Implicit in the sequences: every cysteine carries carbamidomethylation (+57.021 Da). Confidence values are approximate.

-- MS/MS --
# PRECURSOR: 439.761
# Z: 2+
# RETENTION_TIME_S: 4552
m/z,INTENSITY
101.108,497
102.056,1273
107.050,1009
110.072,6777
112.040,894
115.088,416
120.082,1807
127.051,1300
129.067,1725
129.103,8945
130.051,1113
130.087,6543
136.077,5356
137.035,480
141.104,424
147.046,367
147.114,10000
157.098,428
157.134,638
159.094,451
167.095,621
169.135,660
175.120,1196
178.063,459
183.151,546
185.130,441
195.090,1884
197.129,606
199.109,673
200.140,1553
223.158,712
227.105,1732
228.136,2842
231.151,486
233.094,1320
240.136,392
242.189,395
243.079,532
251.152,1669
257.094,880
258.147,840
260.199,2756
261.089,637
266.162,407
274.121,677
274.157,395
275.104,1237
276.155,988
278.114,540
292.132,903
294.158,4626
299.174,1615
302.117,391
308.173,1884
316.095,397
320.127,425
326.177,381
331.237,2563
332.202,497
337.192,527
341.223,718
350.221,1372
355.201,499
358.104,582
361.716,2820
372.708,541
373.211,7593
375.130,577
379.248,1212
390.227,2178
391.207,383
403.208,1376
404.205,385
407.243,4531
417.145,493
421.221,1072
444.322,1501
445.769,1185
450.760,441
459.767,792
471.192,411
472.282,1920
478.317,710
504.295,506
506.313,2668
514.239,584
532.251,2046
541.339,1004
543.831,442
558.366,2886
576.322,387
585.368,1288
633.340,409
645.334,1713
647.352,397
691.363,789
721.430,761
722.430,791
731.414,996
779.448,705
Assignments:
y1	147.114
y2	276.155
y3	373.211
y4	472.282
y5	585.368
y6	722.430
y6++	361.716
y7	779.448
y7++	390.227
b2	157.098
b3	294.158
b4	407.243
b5	506.313
y1-NH3	130.087
y2-H2O	258.147
y3-H2O	355.201
a2	129.103
a3	266.162
a4	379.248
a5	478.317
internal-GH-CO	167.095
internal-VP-CO	169.135
internal-GH	195.090
internal-VP	197.129
internal-PE-CO	199.109
internal-HL-CO	223.158
internal-PE	227.105
internal-HL	251.152
internal-GHL	308.173
internal-HLV	350.221
imm K	101.108
imm E	102.056
imm H	110.072
Hits: {"VGHLVPEK": "confident, 99%"}
Calculated monoisotopic mass: 877.5022 Da
Intensity explained: 55%
Backbone bonds with an ion: 7 of 7
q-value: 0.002
Termini: one end was not made by the enzyme
Stretches of unproven order: none

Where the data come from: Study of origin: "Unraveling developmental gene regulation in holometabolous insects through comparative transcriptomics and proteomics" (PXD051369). Sample species: Bombyx mori. Sample details: material: whole animal; time: egg, freshly laid (white); stage: egg. Digested with trypsin. Acquired on Orbitrap Exploris 480 with HCD.